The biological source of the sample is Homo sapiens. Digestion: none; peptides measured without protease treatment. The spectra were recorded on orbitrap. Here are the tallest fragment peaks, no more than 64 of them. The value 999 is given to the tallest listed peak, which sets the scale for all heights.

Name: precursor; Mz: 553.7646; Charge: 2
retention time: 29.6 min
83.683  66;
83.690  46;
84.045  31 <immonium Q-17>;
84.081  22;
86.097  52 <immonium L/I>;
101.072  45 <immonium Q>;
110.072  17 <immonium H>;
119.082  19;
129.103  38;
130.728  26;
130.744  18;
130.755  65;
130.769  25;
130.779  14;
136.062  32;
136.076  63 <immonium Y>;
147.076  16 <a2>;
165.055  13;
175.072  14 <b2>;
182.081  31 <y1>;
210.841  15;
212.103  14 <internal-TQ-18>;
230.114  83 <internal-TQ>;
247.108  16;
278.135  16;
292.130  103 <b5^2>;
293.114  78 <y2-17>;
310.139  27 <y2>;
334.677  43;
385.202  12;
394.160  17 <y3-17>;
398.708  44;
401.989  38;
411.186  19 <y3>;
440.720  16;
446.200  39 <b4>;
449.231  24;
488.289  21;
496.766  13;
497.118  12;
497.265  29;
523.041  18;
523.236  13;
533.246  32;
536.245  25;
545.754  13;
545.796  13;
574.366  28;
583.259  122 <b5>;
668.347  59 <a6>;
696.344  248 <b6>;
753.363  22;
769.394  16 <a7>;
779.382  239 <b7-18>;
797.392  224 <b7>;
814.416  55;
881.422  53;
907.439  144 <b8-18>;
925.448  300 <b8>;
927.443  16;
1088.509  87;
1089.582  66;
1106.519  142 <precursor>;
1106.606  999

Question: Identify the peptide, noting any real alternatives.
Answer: SSDRHLTQY
Confidence in the match: 0.99

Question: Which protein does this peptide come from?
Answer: Chromodomain-helicase-DNA-binding protein 1 (CHD1, O14646), residues 1545 to 1553.